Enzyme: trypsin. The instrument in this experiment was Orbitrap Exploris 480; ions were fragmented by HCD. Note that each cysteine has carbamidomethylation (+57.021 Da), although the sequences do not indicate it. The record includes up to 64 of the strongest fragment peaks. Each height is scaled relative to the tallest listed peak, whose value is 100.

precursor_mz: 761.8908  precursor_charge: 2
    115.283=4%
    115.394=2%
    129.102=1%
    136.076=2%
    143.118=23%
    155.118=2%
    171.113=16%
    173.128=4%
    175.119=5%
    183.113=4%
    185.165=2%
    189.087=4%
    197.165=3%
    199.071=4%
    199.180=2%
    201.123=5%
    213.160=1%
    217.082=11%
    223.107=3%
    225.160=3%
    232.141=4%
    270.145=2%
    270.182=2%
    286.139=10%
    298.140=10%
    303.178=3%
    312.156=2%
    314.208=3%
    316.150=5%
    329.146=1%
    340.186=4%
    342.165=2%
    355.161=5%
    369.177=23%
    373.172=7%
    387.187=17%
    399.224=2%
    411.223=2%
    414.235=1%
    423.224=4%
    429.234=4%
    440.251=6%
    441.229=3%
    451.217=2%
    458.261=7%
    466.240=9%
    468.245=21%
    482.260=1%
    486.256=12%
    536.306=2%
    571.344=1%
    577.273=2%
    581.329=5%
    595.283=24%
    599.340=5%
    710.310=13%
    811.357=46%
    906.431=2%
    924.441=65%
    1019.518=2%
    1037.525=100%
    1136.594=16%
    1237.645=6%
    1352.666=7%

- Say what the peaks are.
  y9 at 1037.53 | y8 at 924.44 | y7 at 811.36 | y5 at 595.28 | a2 at 143.12 | b4-H2O at 369.18 | b5-H2O at 468.25 | b4 at 387.19 | y10 at 1136.59 | b2 at 171.11 | y6 at 710.31 | b5 at 486.26 | DT internal at 217.08 | b3 at 286.14 | DTV-H2O internal at 298.14 | y4 at 466.24 | a5 at 458.26 | y12 at 1352.67 | y11 at 1237.65 | DTV internal at 316.15 | TV internal at 201.12 | b6-H2O at 581.33 | b6 at 599.34 | y1 at 175.12 | TV-CO internal at 173.13 | DT-H2O internal at 199.07 | y2 at 232.14 | DT-CO internal at 189.09 | TV-H2O internal at 183.11 | IDTV internal at 429.23 | y3 at 303.18 | TVI internal at 314.21 | y9-H2O at 1019.52 | VI-CO internal at 185.17 | y8-H2O at 906.43 | y5-H2O at 577.27 | Y immonium at 136.08 | a6 at 571.34 | VI internal at 213.16

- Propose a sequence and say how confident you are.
  GIDTVIITDEYAGR (0.99)

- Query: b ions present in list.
  b2, b3, b4, b5 and b6.